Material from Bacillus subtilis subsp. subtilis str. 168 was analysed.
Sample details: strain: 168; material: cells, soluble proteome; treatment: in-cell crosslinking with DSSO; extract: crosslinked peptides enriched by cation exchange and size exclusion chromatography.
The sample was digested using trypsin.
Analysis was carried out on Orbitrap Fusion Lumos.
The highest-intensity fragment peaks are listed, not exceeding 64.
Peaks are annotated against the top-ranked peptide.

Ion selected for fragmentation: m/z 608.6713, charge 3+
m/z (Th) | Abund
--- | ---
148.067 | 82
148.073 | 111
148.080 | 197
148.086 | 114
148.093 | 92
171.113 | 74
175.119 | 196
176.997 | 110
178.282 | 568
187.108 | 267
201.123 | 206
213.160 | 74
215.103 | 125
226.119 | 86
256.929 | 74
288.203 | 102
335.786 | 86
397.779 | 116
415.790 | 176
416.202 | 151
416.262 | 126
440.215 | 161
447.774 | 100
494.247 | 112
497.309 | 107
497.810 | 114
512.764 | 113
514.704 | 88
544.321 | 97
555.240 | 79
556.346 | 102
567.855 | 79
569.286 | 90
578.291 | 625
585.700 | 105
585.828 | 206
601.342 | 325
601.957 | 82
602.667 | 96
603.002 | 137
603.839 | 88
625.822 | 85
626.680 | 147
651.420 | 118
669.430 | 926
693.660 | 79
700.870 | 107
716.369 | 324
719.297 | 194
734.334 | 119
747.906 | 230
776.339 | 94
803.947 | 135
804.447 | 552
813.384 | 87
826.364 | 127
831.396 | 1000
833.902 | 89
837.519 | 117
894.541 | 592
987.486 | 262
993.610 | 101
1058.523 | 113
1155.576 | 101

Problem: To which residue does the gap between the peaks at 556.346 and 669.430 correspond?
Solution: The step is 113.084; leucine or isoleucine (L/I) has residue mass 113.084 and matches it.

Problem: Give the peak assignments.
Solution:
- y1 +R, 175.119
- y2 +L, 288.203
- y3 +Q, 416.262
- y4 +Q, 544.321
- y5 +G, 601.342
- y6 +D, 716.369
- y7 +D, 831.396
- y7++, 416.202
- y9 +GV, 987.486
- y9++, 494.247
- y10 +A, 1058.523
- y11 +P, 1155.576
- y11++, 578.291
- b5, 556.346
- b6 +I, 669.430
- b8 +PA, 837.519
- b9 +G, 894.541
- b9++, 447.774
- b10 +V, 993.610
- b10++, 497.309
- y7-H2O, 813.384
- y11-H2O++, 569.286
- y12-H2O++, 625.822
- b6-H2O, 651.420
- precursor-H2O+++, 602.667
- VD-CO internal, 187.108
- VT internal, 201.123
- VD internal, 215.103
- PAG internal, 226.119
- PAGVD internal, 440.215
- PAGVDD internal, 555.240
- b10++ M+1, 497.810
- precursor-H2O+++ M+1, 603.002

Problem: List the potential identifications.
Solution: KINVTIPAGVDDGQQLR
ID confidence: near certain
Also possible: none found

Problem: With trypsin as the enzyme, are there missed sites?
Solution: Count: 1. Location: after K1.

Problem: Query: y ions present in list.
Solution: y1, y2, y3, y4, y5, y6, y7, y9, y10 and y11.

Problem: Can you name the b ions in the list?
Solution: b5, b6, b8, b9 and b10.

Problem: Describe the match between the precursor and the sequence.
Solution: With a calculated m/z of 608.6706, the error comes to +1.1 ppm.